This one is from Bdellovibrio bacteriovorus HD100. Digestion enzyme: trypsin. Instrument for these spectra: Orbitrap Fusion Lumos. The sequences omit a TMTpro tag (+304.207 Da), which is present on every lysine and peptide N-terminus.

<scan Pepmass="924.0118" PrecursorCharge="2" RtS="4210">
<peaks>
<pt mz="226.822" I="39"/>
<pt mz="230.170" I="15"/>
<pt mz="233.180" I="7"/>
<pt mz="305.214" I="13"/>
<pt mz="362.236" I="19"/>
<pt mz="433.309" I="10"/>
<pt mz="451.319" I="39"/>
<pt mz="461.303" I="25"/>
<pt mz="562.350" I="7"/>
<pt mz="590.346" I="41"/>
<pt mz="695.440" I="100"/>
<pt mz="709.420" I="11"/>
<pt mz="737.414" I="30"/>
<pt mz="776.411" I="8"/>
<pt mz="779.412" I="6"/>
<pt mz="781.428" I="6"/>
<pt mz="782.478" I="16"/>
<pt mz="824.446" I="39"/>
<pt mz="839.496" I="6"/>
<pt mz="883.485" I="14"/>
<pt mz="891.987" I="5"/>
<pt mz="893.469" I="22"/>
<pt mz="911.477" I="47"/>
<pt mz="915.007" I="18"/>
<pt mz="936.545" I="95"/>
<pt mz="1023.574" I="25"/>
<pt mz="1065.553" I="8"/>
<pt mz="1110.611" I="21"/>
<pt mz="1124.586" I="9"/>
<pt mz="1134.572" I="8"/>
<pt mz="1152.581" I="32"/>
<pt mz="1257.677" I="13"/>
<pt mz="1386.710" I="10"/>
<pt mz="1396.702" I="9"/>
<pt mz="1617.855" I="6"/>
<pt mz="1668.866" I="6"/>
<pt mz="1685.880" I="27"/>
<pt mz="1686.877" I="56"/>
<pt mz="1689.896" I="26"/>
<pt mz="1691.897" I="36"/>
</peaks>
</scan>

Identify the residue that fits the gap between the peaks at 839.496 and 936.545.
Taking the difference yields 97.049, in agreement with proline (P), residue mass 97.053.

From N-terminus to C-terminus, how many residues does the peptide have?
Residues: 12.

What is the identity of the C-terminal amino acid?
Lysine, symbol K.

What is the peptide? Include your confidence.
GVEFSSPGSPFK
Match probability: 99%

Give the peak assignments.
y3 at 695.44, y6 at 936.55, b6 at 911.48, b3 at 590.35, y1 at 451.32, b5 at 824.45, b9 at 1152.58, b4 at 737.41, y7 at 1023.57, b2 at 461.30, b6-H2O at 893.47, y8 at 1110.61, b1 at 362.24, p-H2O^2 at 915.01, y4 at 782.48, a6 at 883.49, y9 at 1257.68, tag ion at 305.21, a4 at 709.42, y10 at 1386.71, a2 at 433.31, b11 at 1396.70, a9 at 1124.59, b8 at 1065.55, b9-H2O at 1134.57, a3 at 562.35, y5 at 839.50

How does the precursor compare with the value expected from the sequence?
The theoretical value, m/z 924.0134, yields a relative error of -1.7 ppm.

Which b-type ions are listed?
b1, b2, b3, b4, b5, b6, b8, b9 and b11.

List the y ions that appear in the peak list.
y1, y3, y4, y5, y6, y7, y8, y9 and y10.

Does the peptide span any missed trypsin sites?
Zero missed sites.